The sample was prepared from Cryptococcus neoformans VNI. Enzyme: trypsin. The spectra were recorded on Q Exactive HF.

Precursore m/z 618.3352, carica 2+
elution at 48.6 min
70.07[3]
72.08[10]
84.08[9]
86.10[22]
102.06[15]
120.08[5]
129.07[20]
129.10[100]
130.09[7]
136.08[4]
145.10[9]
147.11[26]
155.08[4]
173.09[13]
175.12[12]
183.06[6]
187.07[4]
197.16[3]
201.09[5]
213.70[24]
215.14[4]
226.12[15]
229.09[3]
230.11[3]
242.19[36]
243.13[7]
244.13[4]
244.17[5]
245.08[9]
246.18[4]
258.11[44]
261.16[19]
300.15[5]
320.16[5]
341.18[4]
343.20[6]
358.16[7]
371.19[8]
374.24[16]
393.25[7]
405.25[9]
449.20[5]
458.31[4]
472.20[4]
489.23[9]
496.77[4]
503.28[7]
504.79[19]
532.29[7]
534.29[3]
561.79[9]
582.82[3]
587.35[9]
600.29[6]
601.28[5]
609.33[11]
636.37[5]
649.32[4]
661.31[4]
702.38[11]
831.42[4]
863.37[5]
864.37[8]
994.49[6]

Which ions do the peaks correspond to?
147.11  y1 +K
246.18  y2 +V
393.25  y3 +F
636.37  y5 +KD
496.77  y8(2+) +ENI
532.29  y9(2+) +A
582.82  y10(2+) +T
173.09  b2 +AT
244.13  b3 +A
600.29  b6 +ENI
129.10  y1-H2O
130.09  y1-NH3
155.08  b2-H2O
226.12  b3-H2O
145.10  a2
609.33  p-H2O(2+)
72.08  imm. V
84.08  imm. K-NH3
86.10  imm. L/I
102.06  imm. E
120.08  imm. F

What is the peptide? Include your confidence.
ATAENIKDFVK [confident, 99%]

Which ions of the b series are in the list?
b2, b3 and b6.

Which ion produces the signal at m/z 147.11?
m/z: 147.11 | Ion: y1 | Description: the last residue (K), charge 1+

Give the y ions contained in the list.
y1, y2, y3, y5, y8, y9 and y10.

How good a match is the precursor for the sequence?
Theoretical m/z = 618.3352, thus error = +0.1 ppm.